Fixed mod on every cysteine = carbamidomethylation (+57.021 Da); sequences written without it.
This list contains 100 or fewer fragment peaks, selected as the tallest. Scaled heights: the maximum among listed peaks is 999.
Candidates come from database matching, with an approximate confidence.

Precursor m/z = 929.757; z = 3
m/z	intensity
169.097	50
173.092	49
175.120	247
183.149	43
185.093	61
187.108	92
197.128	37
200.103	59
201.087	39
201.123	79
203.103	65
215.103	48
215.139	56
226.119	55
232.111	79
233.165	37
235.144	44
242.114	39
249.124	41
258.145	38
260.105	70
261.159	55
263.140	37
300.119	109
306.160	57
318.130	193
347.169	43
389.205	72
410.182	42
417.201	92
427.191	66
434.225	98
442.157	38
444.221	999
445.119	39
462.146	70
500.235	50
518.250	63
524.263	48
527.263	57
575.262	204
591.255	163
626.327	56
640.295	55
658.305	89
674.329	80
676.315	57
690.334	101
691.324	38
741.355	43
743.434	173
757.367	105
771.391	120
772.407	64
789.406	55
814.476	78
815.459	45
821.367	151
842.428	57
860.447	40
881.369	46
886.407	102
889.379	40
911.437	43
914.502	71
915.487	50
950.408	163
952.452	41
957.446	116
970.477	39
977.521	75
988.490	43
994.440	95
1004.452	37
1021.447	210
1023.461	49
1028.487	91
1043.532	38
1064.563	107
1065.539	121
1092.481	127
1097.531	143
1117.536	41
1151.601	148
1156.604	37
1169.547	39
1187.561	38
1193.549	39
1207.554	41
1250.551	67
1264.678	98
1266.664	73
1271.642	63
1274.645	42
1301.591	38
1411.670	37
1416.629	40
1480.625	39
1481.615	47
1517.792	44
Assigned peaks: none
Assignment: not identified
Measured neutral mass: 2786.249 Da

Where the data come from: Proteolysis: trypsin. Instrument used: Q Exactive.